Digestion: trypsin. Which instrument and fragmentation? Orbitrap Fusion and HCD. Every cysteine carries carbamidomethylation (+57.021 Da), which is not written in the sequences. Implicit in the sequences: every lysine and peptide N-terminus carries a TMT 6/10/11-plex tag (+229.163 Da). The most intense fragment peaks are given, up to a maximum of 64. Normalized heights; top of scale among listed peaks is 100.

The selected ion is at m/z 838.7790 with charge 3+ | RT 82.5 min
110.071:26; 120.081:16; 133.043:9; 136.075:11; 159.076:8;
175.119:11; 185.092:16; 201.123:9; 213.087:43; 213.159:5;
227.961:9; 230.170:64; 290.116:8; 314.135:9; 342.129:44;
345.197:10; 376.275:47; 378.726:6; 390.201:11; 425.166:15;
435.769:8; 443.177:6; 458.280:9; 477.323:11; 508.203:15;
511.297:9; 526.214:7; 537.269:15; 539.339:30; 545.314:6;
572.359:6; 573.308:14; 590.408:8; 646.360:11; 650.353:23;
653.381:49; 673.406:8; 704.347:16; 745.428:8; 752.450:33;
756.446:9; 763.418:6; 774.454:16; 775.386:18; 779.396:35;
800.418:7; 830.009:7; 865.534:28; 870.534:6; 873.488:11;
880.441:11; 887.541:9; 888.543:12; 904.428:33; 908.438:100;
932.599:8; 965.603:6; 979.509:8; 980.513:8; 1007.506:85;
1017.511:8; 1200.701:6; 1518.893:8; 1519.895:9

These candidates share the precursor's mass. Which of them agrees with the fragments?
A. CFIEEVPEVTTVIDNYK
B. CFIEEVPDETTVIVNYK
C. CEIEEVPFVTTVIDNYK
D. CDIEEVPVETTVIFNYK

Choice B (CFIEEVPDETTVIVNYK).

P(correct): 0.99
Fragment annotation:
  120.081 imm(F)
  133.043 imm(C(cam))
  136.075 imm(Y)
  185.092 internal PD-CO
  201.123 internal TV
  213.087 internal PD
  213.159 internal VI
  230.170 tag ion
  342.129 internal PDE
  376.275 y1
  390.201 b1
  443.177 internal PDET
  537.269 b2
  539.339 y2
  650.353 b3
  653.381 y3
  752.450 y4
  779.396 b4
  865.534 y5
  880.441 a5
  908.438 b5
  979.509 a6
  980.513 a6 M+1
  1007.506 b6